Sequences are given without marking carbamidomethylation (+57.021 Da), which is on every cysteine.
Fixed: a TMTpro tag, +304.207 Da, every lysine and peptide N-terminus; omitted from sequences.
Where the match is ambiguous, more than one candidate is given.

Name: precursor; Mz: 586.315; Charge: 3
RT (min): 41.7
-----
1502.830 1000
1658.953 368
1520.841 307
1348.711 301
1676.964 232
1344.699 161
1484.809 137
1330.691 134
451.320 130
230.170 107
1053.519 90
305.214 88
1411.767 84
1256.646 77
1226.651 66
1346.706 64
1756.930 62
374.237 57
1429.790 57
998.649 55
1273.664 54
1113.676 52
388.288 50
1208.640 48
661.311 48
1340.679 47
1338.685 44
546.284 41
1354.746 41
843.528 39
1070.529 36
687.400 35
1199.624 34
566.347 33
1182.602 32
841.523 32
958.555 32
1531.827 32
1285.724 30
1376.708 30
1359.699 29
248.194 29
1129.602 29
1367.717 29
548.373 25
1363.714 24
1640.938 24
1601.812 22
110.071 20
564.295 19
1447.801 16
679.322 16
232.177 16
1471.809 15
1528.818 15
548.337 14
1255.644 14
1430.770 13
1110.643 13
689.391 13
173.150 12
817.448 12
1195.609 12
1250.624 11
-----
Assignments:
451.320	y1 +K
566.347	y2 +D
998.649	y3 +K
1113.676	y4 +D
1285.724	y6 +GD
548.337	y2-H2O
546.284	b3-H3PO4
661.311	b4-H3PO4
1208.640	b6-H3PO4
1756.930	prec
305.214	intact tag
Call: S[+79.9663]GDDKDK (probable, 90%)
Mods: phosphorylation on S1
Formula: C53[13C]21H125N12[15N]6O27P
Intensity explained: 13%
Cleavages seen: 5 of 6
Taxon: Mus musculus
Measured neutral mass: 1755.923 Da

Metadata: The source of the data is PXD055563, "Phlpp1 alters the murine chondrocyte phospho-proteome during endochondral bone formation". Origin (species): Mus musculus. The protease used was trypsin. The data come from Orbitrap Fusion Lumos.